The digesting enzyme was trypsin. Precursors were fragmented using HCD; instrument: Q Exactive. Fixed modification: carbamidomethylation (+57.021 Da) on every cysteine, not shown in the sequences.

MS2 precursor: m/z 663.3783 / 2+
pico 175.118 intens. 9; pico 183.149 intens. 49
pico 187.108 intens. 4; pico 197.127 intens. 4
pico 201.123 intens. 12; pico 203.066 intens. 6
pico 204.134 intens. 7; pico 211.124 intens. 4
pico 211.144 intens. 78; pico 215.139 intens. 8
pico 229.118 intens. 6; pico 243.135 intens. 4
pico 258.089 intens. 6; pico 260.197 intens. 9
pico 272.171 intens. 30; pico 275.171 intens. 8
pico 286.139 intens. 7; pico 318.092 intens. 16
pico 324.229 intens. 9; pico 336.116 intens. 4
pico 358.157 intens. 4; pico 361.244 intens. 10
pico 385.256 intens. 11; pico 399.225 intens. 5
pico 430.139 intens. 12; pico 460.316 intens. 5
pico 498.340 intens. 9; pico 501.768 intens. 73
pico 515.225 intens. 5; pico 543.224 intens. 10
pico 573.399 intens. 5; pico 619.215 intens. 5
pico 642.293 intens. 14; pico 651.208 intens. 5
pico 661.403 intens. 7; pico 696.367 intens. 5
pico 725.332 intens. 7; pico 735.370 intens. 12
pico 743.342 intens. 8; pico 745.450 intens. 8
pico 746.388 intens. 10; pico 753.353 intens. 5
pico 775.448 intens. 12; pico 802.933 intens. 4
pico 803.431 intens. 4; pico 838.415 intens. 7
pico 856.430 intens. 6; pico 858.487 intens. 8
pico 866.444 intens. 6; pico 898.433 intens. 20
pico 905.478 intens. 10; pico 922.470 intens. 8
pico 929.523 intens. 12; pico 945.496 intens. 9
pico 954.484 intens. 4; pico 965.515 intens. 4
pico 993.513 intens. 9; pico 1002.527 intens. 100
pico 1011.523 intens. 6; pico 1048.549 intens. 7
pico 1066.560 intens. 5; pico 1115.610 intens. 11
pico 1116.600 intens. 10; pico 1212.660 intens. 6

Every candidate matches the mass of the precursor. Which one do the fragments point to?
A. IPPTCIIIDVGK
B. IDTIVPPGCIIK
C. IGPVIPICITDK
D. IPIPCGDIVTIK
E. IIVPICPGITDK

IPIPCGDIVTIK, choice D. Count the b and y ions that match: 4 for A, 4 for B, 1 for C, 16 for D and 1 for E.

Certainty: 0.99
Fragment annotation: 183.149 = a2 | 197.127 = internal-TI-H2O | 201.123 = internal-VT | 211.144 = b2 | 215.139 = internal-TI | 229.118 = internal-DI | 258.089 = internal-PC | 260.197 = y2 | 286.139 = internal-GDI | 324.229 = b3 | 361.244 = y3 | 430.139 = internal-PCGD | 460.316 = y4 | 501.768 = y9++ | 543.224 = internal-PCGDI | 573.399 = y5 | 642.293 = internal-PCGDIV | 745.450 = y7 | 753.353 = b7 | 866.444 = b8 | 905.478 = y8 | 965.515 = b9 | 1002.527 = y9 | 1048.549 = b10-H2O | 1066.560 = b10 | 1115.610 = y10 | 1212.660 = y11